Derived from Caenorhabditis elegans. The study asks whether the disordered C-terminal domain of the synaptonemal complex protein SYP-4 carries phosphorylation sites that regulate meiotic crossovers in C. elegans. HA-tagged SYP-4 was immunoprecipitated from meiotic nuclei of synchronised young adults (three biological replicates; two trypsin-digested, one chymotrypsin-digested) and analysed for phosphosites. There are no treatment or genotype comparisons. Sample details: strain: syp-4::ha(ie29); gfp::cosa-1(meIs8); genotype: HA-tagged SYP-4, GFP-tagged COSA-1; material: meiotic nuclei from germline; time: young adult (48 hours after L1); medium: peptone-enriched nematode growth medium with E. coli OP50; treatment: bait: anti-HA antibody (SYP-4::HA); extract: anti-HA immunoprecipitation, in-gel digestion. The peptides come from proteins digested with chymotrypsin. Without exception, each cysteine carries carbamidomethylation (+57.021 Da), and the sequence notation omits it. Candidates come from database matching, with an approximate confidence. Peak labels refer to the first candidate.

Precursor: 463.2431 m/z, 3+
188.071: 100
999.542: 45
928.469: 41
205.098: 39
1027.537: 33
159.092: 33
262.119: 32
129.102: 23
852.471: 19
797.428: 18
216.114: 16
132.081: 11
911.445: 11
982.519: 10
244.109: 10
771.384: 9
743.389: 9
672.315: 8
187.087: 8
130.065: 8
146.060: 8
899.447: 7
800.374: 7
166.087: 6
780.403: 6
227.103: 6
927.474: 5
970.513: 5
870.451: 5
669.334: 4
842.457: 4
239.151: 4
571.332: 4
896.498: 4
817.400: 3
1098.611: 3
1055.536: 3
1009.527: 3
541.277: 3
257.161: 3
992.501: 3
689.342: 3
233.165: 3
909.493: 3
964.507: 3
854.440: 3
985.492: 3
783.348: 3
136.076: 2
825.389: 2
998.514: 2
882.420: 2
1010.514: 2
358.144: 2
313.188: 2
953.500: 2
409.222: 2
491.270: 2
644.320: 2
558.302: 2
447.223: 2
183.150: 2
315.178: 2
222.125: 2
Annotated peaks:
159.092,Imm-W
187.087,y1-18
205.098,y1
239.151,b2-18
244.109,y2-18
257.161,b2
262.119,y2
315.178,TGR internal
358.144,PEM internal
571.332,b5
780.403,b7-17
797.428,b7
817.400,y7
911.445,b8-17
928.469,b8
999.542,a9
1009.527,b9-18
1010.514,b9-17
1027.537,b9
Ranking:
  KQTGRPEMVVGW, confident, 99%
Modifications: none | Formula: C61H98N18O17S | Monoisotopic mass: 1386.7078 Da | Intensity explained: 47% | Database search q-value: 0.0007 | From protein: 26S proteasome non-ATPase regulatory subunit 14 (rpn-11, O76577) | Protein positions: 102-113 | Precursor neutral mass: 1386.707 Da